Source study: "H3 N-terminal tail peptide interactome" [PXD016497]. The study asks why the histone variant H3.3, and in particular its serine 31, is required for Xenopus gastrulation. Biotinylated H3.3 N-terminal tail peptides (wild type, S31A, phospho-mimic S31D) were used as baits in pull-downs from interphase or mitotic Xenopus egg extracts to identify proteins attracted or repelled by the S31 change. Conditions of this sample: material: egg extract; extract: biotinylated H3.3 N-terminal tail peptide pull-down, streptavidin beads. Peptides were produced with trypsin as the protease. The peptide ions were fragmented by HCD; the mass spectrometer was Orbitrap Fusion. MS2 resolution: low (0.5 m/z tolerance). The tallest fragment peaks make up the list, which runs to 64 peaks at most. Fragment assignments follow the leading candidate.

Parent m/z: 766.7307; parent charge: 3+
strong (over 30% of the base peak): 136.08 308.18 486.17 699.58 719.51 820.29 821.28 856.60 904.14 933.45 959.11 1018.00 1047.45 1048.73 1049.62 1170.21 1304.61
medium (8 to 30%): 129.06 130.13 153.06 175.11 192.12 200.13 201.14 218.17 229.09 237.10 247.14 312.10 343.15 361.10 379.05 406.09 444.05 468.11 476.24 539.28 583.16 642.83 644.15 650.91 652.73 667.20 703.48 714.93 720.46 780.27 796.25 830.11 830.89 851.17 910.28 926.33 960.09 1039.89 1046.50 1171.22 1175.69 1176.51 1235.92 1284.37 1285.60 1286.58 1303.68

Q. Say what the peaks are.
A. {"136.08": "imm Y", "175.11": "y1", "237.10": "a2", "247.14": "b2-H2O", "361.10": "b3-H2O", "379.05": "b3", "652.73": "y10(2+)", "820.29": "y6", "821.28": "y6 isotope", "830.89": "y14(2+)", "904.14": "y15(2+)", "933.45": "y7", "1018.00": "y17(2+)", "1046.50": "y8", "1175.69": "y9", "1176.51": "y9 isotope", "1303.68": "y10"}

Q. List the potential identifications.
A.
1. YTNLFADAVQELLPQYKER: 0.99

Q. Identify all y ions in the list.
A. y1, y6, y7, y8, y9, y10, y14, y15 and y17.

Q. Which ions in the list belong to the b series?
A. b3.

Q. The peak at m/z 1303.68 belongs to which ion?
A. m/z 1303.68 is due to y10, that is, the last 10 residues (QELLPQYKER), charge 1+.